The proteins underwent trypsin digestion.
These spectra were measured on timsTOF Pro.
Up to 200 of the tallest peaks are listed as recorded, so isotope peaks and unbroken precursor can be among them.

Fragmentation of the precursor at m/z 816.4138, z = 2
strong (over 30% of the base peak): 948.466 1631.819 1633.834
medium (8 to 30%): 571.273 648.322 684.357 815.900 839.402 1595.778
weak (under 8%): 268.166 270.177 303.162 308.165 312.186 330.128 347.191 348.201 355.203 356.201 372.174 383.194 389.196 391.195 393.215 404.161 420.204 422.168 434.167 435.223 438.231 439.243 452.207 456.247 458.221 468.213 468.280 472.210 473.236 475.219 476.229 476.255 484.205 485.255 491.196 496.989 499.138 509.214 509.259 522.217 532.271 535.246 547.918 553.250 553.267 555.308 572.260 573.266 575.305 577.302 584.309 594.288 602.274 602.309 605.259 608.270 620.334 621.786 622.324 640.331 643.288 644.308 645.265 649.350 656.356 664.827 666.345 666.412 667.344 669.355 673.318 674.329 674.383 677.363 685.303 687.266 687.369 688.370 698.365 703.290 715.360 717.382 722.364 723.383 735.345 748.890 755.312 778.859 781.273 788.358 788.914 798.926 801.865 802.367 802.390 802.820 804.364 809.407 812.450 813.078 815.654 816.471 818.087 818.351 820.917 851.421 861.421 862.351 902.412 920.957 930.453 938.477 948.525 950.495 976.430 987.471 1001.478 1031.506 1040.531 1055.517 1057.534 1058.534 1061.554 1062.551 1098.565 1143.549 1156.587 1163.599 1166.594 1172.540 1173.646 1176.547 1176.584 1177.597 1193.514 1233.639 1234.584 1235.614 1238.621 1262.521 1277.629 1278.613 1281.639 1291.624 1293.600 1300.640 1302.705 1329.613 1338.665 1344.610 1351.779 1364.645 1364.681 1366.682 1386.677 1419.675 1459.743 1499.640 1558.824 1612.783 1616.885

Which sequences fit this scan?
{"GPISTDLPEFVEAEK": "99%"}

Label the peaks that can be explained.
ion	m/z
b3	268.17
internal EAE	330.13
y3	347.19
b4	355.20
b5-H2O	438.23
b5	456.25
y4-H2O	458.22
y4	476.23
b6-H2O	553.27
b6	571.27
y5	575.31
b7-H2O	666.35
b7-H2O iso1	667.34
internal PEFVEA	673.32
b7	684.36
y6	722.36
y7	851.42
y8-H2O	930.45
y8	948.47
b10	1057.53
b10 iso1	1058.53
y9	1061.55
y9 iso1	1062.55
b11	1156.59
y10	1176.58
y10 iso1	1177.60
y11	1277.63
b13-H2O	1338.67
y12	1364.65
y13-H2O	1459.74
prec	1631.82

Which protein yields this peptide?
succinate dehydrogenase (SAMN05444388_109143, A0A1M5S6G5), residues 495 to 509.

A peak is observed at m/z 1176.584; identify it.
For m/z 1176.584, the assignment is y10: the last 10 residues (DLPEFVEAEK), charge 1+.

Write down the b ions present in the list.
b3, b4, b5, b6, b7, b10 and b11.

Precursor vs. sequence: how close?
The m/z should be 816.4118 in theory, so the error is +2.5 ppm.